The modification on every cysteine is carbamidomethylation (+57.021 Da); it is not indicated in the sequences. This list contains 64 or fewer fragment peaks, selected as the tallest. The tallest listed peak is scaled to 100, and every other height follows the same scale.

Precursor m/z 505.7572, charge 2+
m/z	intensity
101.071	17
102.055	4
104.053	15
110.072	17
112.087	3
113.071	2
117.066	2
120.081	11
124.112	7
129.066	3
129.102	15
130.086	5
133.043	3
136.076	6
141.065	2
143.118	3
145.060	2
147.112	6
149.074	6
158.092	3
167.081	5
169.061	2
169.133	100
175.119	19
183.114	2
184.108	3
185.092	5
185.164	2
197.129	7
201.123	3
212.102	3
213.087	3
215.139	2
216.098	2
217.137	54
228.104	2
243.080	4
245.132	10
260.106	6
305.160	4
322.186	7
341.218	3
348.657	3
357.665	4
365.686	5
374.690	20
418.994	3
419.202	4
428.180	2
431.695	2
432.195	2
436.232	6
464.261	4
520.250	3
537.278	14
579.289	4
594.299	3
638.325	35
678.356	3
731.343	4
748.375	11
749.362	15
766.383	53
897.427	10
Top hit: LMQTTNFR
Probability: 99%
Formula: C43H71N13O13S
Precursor mass error: -1.6 ppm
Intensity explained: 55%
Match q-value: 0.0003
Species: Salmo salar
Measured neutral mass: 1009.500 Da
Order not fixed by the main ion series: none
Peak assignments: 175.119 y1, 322.186 y2, 436.232 y3, 537.278 y4, 638.325 y5, 766.383 y6, 897.427 y7, 245.132 b2, 158.092 y1-NH3, 305.160 y2-NH3, 419.202 y3-NH3, 520.250 y4-NH3, 748.375 y6-H2O, 749.362 y6-NH3, 374.690 y6-H2O++, 217.137 a2, 216.098 TN internal, 260.106 MQ internal, 101.071 Imm-Q, 104.053 Imm-M, 112.087 Imm-R-NH3, 120.081 Imm-F

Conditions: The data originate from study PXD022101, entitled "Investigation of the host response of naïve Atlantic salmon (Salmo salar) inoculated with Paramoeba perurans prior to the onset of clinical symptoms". The sample analysed here came from Salmo salar. Proteins were proteolysed with trypsin. Measured on Q Exactive (HCD).